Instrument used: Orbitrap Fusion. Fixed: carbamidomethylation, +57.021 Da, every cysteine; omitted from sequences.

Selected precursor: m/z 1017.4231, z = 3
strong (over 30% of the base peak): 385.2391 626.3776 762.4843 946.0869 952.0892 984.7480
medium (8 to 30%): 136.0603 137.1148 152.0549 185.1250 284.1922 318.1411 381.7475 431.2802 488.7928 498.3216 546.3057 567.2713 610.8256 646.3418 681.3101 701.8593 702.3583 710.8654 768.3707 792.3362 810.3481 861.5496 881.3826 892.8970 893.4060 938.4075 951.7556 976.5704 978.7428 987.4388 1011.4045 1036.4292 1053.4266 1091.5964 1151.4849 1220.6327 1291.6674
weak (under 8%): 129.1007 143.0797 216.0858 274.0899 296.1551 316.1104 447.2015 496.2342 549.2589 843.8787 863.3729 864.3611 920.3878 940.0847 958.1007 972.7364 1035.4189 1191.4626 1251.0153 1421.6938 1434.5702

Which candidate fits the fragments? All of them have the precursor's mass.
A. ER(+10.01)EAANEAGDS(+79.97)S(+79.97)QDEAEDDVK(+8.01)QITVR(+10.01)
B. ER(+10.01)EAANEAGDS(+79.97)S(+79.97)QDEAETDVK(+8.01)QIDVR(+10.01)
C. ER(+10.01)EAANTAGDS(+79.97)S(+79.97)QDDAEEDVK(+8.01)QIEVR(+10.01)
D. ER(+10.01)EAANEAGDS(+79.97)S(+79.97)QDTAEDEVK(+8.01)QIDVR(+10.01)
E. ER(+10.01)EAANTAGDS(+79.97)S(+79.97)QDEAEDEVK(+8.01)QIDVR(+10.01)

Answer: A
b and y ions matched in the spectrum: 27 for A, 18 for B, 6 for C, 12 for D and 6 for E.

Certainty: 0.99
Identified fragments:
143.08,int AA
185.13,y1
284.19,y2
296.16,b2
316.11,int DEA
381.75,y6(2+)
385.24,y3
431.28,y7(2+)
488.79,y8(2+)
496.23,b4
498.32,y4
546.31,y9(2+)
549.26,b5-H2O
567.27,b5
610.83,y10(2+)
626.38,y5
646.34,y11(2+)
681.31,b6
701.86,y12-H2O(2+)
702.36,y12-NH3(2+)
710.87,y12(2+)
762.48,y6
768.37,y13(2+)
792.34,b7-H2O
810.35,b7
861.55,y7
863.37,b8-H2O
864.36,b8-NH3
881.38,b8
920.39,b9-H2O
938.41,b9
976.57,y8
984.75,prec-H3PO4(3+)
1011.40,prec-H2O(3+)
1035.42,b10-H2O
1053.43,b10
1091.60,y9
1220.63,y10
1291.67,y11